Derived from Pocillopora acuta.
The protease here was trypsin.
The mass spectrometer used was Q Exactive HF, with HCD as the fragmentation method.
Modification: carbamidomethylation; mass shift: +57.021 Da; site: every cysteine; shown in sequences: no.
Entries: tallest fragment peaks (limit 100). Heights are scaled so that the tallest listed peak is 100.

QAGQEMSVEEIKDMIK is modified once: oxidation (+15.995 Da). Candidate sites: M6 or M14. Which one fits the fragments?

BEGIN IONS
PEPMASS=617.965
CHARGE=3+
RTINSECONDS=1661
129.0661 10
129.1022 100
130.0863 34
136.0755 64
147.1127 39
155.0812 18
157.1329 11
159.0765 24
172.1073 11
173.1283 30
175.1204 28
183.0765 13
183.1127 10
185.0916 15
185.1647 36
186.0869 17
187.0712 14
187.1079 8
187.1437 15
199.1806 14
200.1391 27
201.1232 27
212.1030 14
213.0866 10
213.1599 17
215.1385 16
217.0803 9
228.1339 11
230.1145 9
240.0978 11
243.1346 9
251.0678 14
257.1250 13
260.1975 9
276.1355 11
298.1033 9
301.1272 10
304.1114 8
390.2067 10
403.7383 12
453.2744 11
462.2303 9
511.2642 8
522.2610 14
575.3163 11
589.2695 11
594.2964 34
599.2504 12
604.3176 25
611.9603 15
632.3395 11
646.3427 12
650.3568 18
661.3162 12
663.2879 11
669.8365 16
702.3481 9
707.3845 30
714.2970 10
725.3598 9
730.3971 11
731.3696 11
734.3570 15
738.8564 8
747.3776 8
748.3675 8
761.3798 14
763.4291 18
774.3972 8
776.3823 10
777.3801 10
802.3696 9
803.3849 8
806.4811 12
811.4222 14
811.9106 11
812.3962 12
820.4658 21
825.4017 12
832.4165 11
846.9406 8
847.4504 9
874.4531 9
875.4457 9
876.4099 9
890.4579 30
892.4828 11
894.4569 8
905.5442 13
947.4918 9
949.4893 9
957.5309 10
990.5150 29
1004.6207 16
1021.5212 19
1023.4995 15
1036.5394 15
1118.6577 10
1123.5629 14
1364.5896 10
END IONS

The modification lies on M14, hence QAGQEMSVEEIKDM(ox)IK. M14, not M6, is consistent with y10++ at 604.3176, y5 at 650.3568 and y8 at 1021.5212.

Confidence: very high, 99%
Labelled peaks: [(129.1022, "y1-H2O"), (130.0863, "y1-NH3"), (147.1127, "y1"), (172.1073, "a2"), (183.0765, "b2-NH3"), (240.0978, "b3-NH3"), (257.1250, "b3"), (260.1975, "y2"), (390.2067, "y3-NH3"), (511.2642, "y8++"), (522.2610, "y4"), (604.3176, "y10++"), (611.9603, "precursor-H2O+++"), (632.3395, "y5-H2O"), (650.3568, "y5"), (661.3162, "y11-NH3++"), (669.8365, "y11++"), (714.2970, "b7-H2O"), (725.3598, "y12-H2O++"), (734.3570, "y12++"), (875.4457, "y7-NH3"), (892.4828, "y7"), (957.5309, "y8-CH4SO"), (1021.5212, "y8")]